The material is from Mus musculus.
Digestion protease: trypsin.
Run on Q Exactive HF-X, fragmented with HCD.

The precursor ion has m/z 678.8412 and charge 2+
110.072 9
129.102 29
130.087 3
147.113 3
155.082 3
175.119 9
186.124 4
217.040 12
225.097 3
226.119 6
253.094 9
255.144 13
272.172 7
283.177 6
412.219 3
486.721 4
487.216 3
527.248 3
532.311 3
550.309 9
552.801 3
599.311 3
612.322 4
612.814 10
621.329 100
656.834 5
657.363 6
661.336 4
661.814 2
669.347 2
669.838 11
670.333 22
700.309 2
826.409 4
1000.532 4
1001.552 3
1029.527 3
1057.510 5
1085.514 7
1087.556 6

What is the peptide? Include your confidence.
- DHSGFRGNTIPR: 99%

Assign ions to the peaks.
621.329 -> y11++ | 670.333 -> precursor-NH3++ | 255.144 -> y2-NH3+ | 669.838 -> precursor-H2O++ | 612.814 -> y11-NH3++ | 253.094 -> b2+ | 110.072 -> imm(H) | 175.119 -> y1+ | 1085.514 -> b10+ | 272.172 -> y2+ | 657.363 -> y6+ | 1000.532 -> y9-NH3+ | 486.721 -> b9++ | 612.322 -> y11-H2O++ | 552.801 -> y10++ | 225.097 -> a2+